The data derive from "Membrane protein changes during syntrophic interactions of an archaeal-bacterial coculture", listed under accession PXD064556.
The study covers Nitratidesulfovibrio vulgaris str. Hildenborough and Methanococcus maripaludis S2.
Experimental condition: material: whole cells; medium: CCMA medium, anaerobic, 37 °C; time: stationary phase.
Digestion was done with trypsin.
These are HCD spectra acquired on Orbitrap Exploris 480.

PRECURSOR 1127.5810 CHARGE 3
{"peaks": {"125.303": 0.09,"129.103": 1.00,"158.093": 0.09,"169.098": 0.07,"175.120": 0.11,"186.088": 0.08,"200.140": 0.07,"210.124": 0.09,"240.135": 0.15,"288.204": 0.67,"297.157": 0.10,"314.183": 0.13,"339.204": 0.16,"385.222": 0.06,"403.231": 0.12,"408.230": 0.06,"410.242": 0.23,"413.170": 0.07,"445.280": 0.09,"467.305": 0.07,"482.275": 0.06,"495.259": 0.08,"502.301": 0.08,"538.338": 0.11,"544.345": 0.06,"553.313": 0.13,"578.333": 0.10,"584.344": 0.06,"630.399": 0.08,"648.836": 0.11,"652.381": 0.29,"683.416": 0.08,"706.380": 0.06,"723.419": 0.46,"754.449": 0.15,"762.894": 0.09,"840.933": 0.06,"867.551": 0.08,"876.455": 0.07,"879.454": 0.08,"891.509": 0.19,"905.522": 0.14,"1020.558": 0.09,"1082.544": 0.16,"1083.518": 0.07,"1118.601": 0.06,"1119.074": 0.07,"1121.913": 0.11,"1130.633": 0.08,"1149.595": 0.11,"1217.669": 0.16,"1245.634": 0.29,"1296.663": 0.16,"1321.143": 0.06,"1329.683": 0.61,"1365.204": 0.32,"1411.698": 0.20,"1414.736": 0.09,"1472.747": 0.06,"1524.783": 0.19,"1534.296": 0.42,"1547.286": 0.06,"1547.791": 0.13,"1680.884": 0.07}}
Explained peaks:
ion	m/z
y2	288.20
b8	723.42
y30^2	1534.30
b7	652.38
y23^2	1245.63
int PAAVA	410.24
y11	1411.70
b10	891.51
y12	1524.78
y10	1296.66
b14	1217.67
int PAAV	339.20
y19^2	1082.54
int PAA	240.14
y7	905.52
b31^2 isotope	1547.79
b6	553.31
b3	314.18
y3	403.23
precursor-NH3^3	1121.91
y9	1149.60
y1	175.12
y10^2	648.84
b3-NH3	297.16
y12^2	762.89
y8	1020.56
a2	158.09
b2	186.09
b13	1130.63
y5	630.40
y4	502.30
int PAPAAS	495.26
b20^2	879.45
int AK	200.14
int PAED	413.17
y15^2	876.46
int PA	169.10
y14	1680.88
b5	482.28
y25-NH3^2	1321.14
y14^2	840.93
b31^2	1547.29
y3-H2O	385.22
Shortlist:
#1 NAKPAAVAPAPAASPAEDAGVIDFEDFQKVDIR (99%)
Modified residues: none; Monoisotopic mass: 3379.7048 Da; Explained intensity: 65%; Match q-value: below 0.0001; Protein: Methionine--tRNA ligase (metG, Q72AE2); Location: 537-569